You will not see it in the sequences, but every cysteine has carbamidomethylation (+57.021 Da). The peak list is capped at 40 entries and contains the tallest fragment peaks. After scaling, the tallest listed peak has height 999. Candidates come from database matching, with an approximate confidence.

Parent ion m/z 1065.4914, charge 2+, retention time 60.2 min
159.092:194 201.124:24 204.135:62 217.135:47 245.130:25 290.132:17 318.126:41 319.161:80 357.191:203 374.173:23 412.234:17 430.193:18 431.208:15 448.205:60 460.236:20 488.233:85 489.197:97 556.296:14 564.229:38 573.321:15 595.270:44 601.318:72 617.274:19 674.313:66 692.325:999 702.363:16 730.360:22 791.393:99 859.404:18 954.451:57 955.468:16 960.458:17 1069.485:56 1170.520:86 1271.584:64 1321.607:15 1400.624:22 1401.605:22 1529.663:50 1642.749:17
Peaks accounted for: immonium W 159.092, y2 204.135, int ML-CO 217.135, int ML 245.130, int WM-CO 290.132, int WM 318.126, y3 319.161, b3 357.191, int MLE 374.173, y4-H2O 430.193, int IWM 431.208, y4 448.205, a4 460.236, b4 488.233, int PFED 489.197, a5 573.321, y5 595.270, b5 601.318, y6-H2O 674.313, y6 692.325, a6 702.363, b6 730.360, y7 791.393, b7 859.404, y8 954.451, b8 960.458, y9 1069.485, y11 1271.584, y12 1400.624, y13 1529.663, y14 1642.749
Potential peptides:
  GIWMLEETTDYVPFEDGK, firm
Elemental formula: C97H140N20O32S
Theoretical neutral mass: 2128.9663 Da
Mass error: +0.9 ppm
Cleavages seen: 14 of 17
Source protein: Galactoside-binding soluble lectin 13 (LGALS13, Q9UHV8)
Taxon: Homo sapiens
Measured neutral mass: 2128.968 Da
Residues whose order the peaks leave open: G1-W3, G17-K18

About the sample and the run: Origin (species): Homo sapiens. Peptides were fragmented with HCD.